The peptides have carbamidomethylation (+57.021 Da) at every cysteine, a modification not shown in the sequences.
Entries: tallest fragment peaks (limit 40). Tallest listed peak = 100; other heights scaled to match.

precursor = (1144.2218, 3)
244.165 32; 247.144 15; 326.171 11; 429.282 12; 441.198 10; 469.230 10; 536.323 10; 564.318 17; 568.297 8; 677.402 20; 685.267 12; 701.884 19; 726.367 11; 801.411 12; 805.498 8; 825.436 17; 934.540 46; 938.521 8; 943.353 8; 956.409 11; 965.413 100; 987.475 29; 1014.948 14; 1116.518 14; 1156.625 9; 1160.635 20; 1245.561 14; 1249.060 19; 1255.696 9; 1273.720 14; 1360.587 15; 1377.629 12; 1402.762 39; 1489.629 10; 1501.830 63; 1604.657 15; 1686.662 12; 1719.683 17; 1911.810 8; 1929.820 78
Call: VFFGLLKEPEIEVPLDDEDEEGENEEGKPK [confident]
Modifications: none | Theoretical neutral mass: 3429.6351 Da | Mass error: +2.5 ppm | Bonds covered: 19 of 29 | Measured neutral mass: 3429.644 Da
Peak labels: y(2) 244.165, b(2) 247.144, internal-EVP 326.171, y(4) 429.282, internal-PLDD 441.198, internal-EPEI 469.230, a(5) 536.323, b(5) 564.318, internal-PEIEV 568.297, b(6) 677.402, internal-PLDDED 685.267, b(12)^2 701.884, y(7) 801.411, b(7) 805.498, b(8) 934.540, y(17)-H2O^2 956.409, y(17)^2 965.413, y(9) 987.475, y(18)^2 1014.948, y(10) 1116.518, b(10) 1160.635, y(11) 1245.561, y(22)^2 1249.060, b(11) 1273.720, y(12) 1360.587, y(24)^2 1377.629, b(12) 1402.762, y(13) 1489.629, b(13) 1501.830, y(14) 1604.657, y(15) 1719.683, y(17)-H2O 1911.810, y(17) 1929.820

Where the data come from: Material from Homo sapiens was analysed. The proteins had been digested by trypsin. Dissociation method: HCD.